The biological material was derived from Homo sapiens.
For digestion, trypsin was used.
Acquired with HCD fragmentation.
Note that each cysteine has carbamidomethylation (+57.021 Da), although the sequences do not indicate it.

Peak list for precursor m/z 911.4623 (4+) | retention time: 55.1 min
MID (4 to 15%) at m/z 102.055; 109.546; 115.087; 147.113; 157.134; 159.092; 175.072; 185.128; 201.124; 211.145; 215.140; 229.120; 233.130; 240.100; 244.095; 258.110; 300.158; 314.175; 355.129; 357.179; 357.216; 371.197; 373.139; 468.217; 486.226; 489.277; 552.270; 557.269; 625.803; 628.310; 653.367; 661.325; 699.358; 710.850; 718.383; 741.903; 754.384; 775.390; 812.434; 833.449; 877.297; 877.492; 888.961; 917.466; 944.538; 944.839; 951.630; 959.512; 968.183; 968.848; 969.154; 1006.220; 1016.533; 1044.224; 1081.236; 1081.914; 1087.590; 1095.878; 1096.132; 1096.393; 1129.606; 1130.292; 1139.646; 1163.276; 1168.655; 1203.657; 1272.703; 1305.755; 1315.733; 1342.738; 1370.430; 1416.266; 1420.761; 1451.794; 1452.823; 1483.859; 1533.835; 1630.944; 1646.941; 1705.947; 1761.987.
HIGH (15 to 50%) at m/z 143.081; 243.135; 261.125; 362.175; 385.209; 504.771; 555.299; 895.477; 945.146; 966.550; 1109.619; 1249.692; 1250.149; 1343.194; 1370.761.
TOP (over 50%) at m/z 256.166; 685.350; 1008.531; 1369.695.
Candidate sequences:
- AALEQDLAFWYGPRWQEVIPYTPAM(ox)QRYVK 0.90
Modified residues: oxidation on M25
Elemental formula: C171H248N42O45S
Mass error: +2.0 ppm
Cleavages seen: 8 of 29
Protein match: Heme oxygenase 1 (HMOX1, P09601)
Position in protein: 87-116
Protein's organism: Homo sapiens
Precursor neutral mass: 3641.820 Da
Fragment matches: [(147.11, "y1"), (1008.53, "y8"), (504.77, "y8^2"), (555.30, "y9^2"), (1369.70, "y11"), (685.35, "y11^2"), (741.90, "y12^2"), (143.08, "b2"), (256.17, "b3"), (385.21, "b4"), (944.54, "y8-CH4SO"), (628.31, "y10-NH3^2"), (115.09, "a2"), (357.22, "a4"), (300.16, "int(DLA)"), (357.18, "int(QDL)"), (102.06, "imm. E"), (159.09, "imm. W")]